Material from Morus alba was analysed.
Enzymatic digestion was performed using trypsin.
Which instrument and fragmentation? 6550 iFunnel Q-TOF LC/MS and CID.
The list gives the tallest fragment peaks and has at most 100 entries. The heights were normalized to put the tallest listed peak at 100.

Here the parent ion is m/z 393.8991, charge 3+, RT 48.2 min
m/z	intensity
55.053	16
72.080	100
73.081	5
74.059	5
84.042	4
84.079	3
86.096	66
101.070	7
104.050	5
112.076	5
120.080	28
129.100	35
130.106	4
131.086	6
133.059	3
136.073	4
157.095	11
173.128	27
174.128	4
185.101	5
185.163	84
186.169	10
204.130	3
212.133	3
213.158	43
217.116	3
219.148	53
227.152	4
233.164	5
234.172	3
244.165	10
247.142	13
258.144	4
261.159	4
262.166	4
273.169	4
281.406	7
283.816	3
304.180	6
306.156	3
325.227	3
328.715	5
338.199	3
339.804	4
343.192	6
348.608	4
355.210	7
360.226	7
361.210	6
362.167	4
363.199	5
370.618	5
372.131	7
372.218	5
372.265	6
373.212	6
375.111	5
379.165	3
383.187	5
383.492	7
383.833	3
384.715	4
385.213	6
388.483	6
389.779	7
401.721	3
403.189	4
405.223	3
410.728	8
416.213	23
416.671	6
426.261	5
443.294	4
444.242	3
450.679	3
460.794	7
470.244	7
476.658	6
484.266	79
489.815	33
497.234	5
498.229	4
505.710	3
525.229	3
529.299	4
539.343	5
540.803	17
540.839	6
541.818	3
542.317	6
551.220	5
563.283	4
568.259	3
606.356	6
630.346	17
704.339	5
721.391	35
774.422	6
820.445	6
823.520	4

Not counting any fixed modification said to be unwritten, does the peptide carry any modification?
Modifications to report: none.

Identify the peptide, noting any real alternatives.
{"VIFVDYAKPK": 0.99}

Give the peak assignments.
m/z 72.080: immonium V
m/z 74.059: y(1)(2+)
m/z 84.079: immonium K-17
m/z 86.096: immonium L/I
m/z 120.080: immonium F
m/z 129.100: y(1)-18
m/z 136.073: immonium Y
m/z 185.163: a(2)
m/z 186.169: a(2) M+1
m/z 213.158: b(2)
m/z 219.148: internal FV-28
m/z 233.164: internal IF-28
m/z 244.165: y(2)
m/z 247.142: internal FV
m/z 261.159: internal IF
m/z 360.226: b(3)
m/z 362.167: internal FVD
m/z 363.199: internal YAK
m/z 372.265: y(3)
m/z 401.721: y(7)-18(2+)
m/z 410.728: y(7)(2+)
m/z 426.261: y(4)-17
m/z 443.294: y(4)
m/z 484.266: y(8)(2+)
m/z 525.229: internal FVDY
m/z 540.803: y(9)(2+)
m/z 606.356: y(5)
m/z 721.391: y(6)
m/z 820.445: y(7)

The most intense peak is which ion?
For m/z 72.080, the assignment is immonium V: the immonium ion of valine.